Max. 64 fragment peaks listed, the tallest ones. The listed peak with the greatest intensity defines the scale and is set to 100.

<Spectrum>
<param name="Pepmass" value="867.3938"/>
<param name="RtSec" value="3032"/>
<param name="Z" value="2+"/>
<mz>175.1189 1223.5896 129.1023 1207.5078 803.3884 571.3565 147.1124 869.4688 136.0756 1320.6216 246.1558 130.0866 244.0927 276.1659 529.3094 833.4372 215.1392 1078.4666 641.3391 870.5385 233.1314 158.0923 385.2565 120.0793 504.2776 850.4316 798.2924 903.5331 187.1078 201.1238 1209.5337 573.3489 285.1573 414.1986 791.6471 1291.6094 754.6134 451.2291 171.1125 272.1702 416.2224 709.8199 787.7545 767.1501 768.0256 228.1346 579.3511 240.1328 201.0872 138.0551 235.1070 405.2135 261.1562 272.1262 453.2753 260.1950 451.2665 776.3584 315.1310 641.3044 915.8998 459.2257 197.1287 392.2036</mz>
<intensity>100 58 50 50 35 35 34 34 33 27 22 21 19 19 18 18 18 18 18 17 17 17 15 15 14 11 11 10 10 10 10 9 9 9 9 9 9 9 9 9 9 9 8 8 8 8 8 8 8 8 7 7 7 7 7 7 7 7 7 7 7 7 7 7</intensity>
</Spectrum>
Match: VANEIEC[Carbamidomethyl]NYHVETR (confidence 90%)
PTMs: carbamidomethylation on C7; Molecular formula: C72H112N22O26S; Precursor neutral mass: 1732.773 Da
Peak labels:
175.12 y1
276.17 y2
405.21 y3
504.28 y4
641.34 y5
1078.47 y8
1207.51 y9
1320.62 y10
171.11 b2
285.16 b3
414.20 b4
158.09 y1-NH3
315.13 ANE internal
136.08 imm(Y)

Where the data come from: Sample species: Schistosoma mansoni. Digestion: trypsin.